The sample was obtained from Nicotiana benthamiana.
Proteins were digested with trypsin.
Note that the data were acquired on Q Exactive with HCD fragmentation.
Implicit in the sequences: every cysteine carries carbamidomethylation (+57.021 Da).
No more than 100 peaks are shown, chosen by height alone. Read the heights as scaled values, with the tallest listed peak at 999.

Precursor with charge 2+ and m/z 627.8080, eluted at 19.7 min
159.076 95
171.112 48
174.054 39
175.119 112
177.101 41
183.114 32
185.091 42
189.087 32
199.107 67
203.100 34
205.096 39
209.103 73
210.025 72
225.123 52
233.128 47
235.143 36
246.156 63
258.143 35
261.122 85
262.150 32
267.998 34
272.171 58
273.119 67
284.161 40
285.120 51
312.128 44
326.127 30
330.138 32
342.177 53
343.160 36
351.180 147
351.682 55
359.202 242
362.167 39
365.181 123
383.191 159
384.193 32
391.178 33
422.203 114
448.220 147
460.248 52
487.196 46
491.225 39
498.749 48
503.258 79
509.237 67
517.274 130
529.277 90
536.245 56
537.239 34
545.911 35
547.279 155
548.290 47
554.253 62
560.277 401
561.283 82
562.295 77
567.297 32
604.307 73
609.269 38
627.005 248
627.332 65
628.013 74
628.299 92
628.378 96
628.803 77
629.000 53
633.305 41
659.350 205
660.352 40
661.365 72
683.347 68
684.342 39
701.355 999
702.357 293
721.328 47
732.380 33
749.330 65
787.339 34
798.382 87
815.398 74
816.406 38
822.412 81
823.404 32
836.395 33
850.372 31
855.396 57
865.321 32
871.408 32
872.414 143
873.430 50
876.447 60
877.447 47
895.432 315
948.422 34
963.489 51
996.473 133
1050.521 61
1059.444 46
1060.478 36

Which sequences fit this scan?
[-17.0265]-QLGTGNPSGTPSR
Confidence in the match: very strong, 99%

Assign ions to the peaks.
175.119 = y1; 262.150 = y2; 359.202 = y3; 460.248 = y4; 517.274 = y5; 604.307 = y6; 701.355 = y7; 351.180 = y7(2+); 815.398 = y8; 872.414 = y9; 225.123 = b2; 383.191 = b4; 554.253 = b6; 342.177 = y3-17; 683.347 = y7-18; 798.382 = y8-17; 855.396 = y9-17; 365.181 = b4-18; 422.203 = b5-18; 536.245 = b6-18; 633.305 = b7-18; 159.076 = internal GT; 171.112 = internal LG; 185.091 = internal PS; 199.107 = internal TP; 273.119 = internal TGN; 330.138 = internal GTGN; 343.160 = internal PSGT; 351.682 = y7(2+) 13C; 384.193 = b4 13C; 702.357 = y7 13C; 816.406 = y8 13C